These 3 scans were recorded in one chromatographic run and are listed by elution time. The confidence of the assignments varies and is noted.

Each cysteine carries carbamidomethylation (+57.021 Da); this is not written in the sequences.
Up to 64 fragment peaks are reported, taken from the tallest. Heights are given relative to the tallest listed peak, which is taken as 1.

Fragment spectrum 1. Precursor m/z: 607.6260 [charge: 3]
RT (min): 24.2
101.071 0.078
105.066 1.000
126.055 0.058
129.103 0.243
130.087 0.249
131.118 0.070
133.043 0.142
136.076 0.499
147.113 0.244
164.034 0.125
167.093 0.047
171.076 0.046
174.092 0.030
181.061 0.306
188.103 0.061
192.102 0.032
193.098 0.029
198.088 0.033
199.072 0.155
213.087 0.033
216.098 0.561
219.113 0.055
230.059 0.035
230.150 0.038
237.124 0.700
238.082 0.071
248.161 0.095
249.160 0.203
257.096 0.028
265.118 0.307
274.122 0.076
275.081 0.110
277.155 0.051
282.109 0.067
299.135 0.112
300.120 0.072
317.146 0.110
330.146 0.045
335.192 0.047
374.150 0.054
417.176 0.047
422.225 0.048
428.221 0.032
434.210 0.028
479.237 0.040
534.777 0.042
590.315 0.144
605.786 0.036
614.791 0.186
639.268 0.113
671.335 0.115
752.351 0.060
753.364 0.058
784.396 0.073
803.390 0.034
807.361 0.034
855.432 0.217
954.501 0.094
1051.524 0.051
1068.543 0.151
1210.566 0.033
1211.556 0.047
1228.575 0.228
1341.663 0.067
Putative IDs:
1) SQSEPSEQDGVLDLSTK as its M+1 isotope: leaning
Ion assignments: 147.113 [y1], 248.161 [y2], 335.192 [y3], 216.098 [b2], 129.103 [y1-H2O], 130.087 [y1-NH3], 230.150 [y2-H2O], 198.088 [b2-H2O], 199.072 [b2-NH3], 188.103 [a2], 101.071 [imm Q]

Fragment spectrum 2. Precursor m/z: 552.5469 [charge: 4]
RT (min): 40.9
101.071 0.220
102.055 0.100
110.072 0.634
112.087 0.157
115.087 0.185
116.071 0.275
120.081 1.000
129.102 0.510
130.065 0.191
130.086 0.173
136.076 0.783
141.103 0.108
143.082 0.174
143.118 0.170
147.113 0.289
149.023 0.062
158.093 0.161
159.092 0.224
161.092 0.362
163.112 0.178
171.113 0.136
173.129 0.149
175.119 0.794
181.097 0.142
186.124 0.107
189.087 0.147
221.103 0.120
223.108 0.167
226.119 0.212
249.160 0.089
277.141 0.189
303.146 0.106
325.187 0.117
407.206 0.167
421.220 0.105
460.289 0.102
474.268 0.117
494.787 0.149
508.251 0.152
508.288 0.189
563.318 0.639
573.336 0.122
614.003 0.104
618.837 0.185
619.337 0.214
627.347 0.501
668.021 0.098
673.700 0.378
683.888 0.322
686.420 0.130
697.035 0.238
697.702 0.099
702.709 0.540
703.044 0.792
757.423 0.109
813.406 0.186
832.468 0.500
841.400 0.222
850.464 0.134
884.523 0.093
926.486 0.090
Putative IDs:
1) TSYRWFLQHRPQVGYIR: confident
Ion assignments: 175.119 [y1], 508.288 [y4], 832.468 [y7], 494.787 [y8 2+], 563.318 [y9 2+], 627.347 [y10 2+], 683.888 [y11 2+], 757.423 [y12 2+], 850.464 [y13 2+], 673.700 [y15 3+], 702.709 [y16 3+], 189.087 [b2], 508.251 [b4], 841.400 [b6], 407.206 [b9 3+], 158.093 [y1-NH3], 618.837 [y10-NH3 2+], 161.092 [a2], 813.406 [a6], 226.119 [internal PQ], 325.187 [internal PQV], 101.071 [imm Q], 110.072 [imm H], 112.087 [imm R-NH3], 120.081 [imm F], 136.076 [imm Y], 159.092 [imm W], 619.337 [y10-NH3 2+ M+1], 703.044 [y16 3+ M+1]

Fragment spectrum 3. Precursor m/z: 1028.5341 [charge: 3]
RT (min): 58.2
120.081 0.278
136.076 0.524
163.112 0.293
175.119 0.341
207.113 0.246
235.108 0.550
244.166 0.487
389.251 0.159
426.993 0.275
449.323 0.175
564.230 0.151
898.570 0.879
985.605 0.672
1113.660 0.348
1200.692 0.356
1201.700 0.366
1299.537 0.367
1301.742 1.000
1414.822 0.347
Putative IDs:
1) YAVDDVQYTDEIASVLTSQSPSVLLTLR: fairly confident
Ion assignments: 175.119 [y1], 389.251 [y3], 898.570 [y8], 985.605 [y9], 1113.660 [y10], 1200.692 [y11], 1301.742 [y12], 1414.822 [y13], 235.108 [b2], 564.230 [b5], 1299.537 [b11], 207.113 [a2], 136.076 [imm Y], 1201.700 [y11 M+1]

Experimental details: The sample under study is from Equus caballus. Conditions of this sample: material: synovial fluid; extract: native (no depletion). The protein sample was treated with trypsin for digestion. The measurements were made on Q Exactive.